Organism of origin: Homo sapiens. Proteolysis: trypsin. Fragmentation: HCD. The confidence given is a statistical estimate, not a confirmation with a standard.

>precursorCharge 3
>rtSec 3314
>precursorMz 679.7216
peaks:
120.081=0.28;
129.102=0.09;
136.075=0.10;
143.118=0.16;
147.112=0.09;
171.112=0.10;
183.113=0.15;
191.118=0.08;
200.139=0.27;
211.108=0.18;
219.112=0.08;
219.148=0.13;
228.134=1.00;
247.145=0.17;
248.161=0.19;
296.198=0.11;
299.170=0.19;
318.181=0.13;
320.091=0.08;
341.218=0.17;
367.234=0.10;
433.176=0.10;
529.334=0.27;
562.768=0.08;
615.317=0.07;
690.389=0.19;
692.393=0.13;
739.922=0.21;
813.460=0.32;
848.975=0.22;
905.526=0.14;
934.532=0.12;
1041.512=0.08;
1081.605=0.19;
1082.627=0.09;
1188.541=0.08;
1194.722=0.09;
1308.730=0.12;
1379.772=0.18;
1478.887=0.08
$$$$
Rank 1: LNLAFVANLFNKYPALTK
Probability correct: 0.99
Mods: none
Calculated monoisotopic mass: 2036.1459 Da
Backbone bonds with an ion: 12 of 17
Protein match: Plastin-3 (PLS3, P13797)
Location: 365-382
Organism: Homo sapiens
Neutral mass: 2036.143 Da
Order not fixed by the main ion series: L1-N2, N8-L9, N11-K12, P14-L16
Identified fragments:
  228.134 b(2)+
  813.460 y(14)++
  120.081 Imm-F
  200.139 a(2)+
  529.334 y(5)+
  848.975 y(15)++
  739.922 y(13)++
  1081.605 y(9)+
  690.389 y(12)++
  299.170 NLA internal
  248.161 y(2)+
  211.108 b(2)-NH3+
  1379.772 y(12)+
  341.218 b(3)+
  247.145 FV internal
  143.118 VA-CO internal
  905.526 y(16)++
  318.181 AFV internal
  692.393 y(6)+
  219.148 FV-CO internal
  1308.730 y(11)+
  934.532 y(8)+
  136.075 Imm-Y
  171.112 VA internal
  147.112 y(1)+
  129.102 y(1)-H2O+
  219.112 AF internal
  191.118 AF-CO internal